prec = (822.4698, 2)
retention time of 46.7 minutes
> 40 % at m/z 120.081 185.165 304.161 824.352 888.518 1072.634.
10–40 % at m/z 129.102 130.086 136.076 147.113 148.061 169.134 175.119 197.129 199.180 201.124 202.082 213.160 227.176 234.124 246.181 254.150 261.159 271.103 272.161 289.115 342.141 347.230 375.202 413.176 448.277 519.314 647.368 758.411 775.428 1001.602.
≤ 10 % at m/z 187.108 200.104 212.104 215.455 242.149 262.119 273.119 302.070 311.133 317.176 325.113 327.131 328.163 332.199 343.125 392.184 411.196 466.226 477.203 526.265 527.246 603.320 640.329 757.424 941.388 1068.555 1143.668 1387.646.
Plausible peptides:
- LVSNSAALIQQATTVK 99%
Modified residues: none | Formula: C71H126N20O24 | Calculated mass: 1642.9254 Da | Precursor mass error: -0.2 ppm | Matched intensity: 44% | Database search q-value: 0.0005
Ions assigned: y1+ at 147.11; y2+ at 246.18; y3+ at 347.23; y4+ at 448.28; y5+ at 519.31; y6+ at 647.37; y7+ at 775.43; y8+ at 888.52; y9+ at 1001.60; y10+ at 1072.63; y11+ at 1143.67; b2+ at 213.16; y1-H2O+ at 129.10; y1-NH3+ at 130.09; y7-H2O+ at 757.42; y7-NH3+ at 758.41; a2+ at 185.17; internal SNS-H2O at 271.10; internal NSA at 273.12; internal SNS at 289.12; internal QQA at 328.16

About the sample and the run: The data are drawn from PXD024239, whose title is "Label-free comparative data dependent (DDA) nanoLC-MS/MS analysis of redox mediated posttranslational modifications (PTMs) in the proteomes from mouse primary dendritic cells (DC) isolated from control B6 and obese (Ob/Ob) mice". The sample was prepared from Mus musculus. The proteins underwent trypsin digestion. The instrument used was Q Exactive HF.